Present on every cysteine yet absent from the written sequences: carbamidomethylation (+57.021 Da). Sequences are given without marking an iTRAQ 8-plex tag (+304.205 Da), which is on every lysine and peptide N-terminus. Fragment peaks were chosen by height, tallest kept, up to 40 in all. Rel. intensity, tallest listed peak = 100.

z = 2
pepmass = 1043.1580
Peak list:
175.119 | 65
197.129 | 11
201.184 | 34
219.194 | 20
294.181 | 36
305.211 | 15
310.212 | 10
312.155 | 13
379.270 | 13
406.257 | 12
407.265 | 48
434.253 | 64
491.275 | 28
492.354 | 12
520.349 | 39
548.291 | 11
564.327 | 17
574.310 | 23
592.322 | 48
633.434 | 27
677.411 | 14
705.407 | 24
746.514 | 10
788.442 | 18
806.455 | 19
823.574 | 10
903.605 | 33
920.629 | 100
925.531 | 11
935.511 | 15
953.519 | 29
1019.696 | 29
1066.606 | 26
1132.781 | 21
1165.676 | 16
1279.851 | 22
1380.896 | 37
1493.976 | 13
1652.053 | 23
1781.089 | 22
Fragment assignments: y1 +R = 175.119, y7 = 823.574, y8 +P = 920.629, y9 +V = 1019.696, y10 +L = 1132.781, y11 +F = 1279.851, y12 +T = 1380.896, y13 +I = 1493.976, y15 +GT = 1652.053, b1 +E = 434.253, b2 +G = 491.275, b3 +T = 592.322, b4 +I = 705.407, b5 +T = 806.455, b6 +F = 953.519, b7 +L = 1066.606, b8 +V = 1165.676, y8-17 = 903.605, b3-18 = 574.310, b5-18 = 788.442, b6-18 = 935.511, a1 = 406.257, a3 = 564.327, a4 = 677.411, a6 = 925.531, VP internal = 197.129, VPP internal = 294.181, LVP internal = 310.212, LVPP internal = 407.265, PPVLL internal = 520.349, PPVLLL internal = 633.434, tag ion = 305.211
Assignment: EGTITFLVPPVLLLLR (99%)
Theoretical neutral mass: 2084.2916 Da | Precursor mass error: +4.7 ppm | Organism: Phaeodactylum tricornutum | Observed mass: 2084.301 Da | Residues whose order the peaks leave open: P10-L15

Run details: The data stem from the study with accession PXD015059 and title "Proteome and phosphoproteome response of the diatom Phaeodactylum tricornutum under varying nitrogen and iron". The sample under study is from Phaeodactylum tricornutum. The sample: material: cells. The peptides come from proteins digested with trypsin. MS instrument: LTQ Orbitrap Velos.